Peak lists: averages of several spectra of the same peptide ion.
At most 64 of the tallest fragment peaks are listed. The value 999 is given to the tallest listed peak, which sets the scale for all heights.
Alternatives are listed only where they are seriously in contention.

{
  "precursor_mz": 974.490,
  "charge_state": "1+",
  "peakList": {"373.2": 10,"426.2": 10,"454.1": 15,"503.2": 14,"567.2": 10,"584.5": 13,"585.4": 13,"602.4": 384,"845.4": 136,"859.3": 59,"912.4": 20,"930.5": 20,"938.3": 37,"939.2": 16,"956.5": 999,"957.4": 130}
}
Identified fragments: y6 at 602.4; y9 at 845.4; precursor-H2O at 956.5
Best match: EGADVLTGGR
ID confidence: fairly high
Formula: C39H67N13O16; Theoretical neutral mass: 973.4829 Da; Bonds covered: 2 of 9; Source protein: Aldehyde dehydrogenase B (aldB, P37685); Location: 368-377

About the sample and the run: The sample derives from Escherichia coli. Ion dissociation was performed by CID. Fragments were measured at unit resolution, so match them within 0.5 m/z.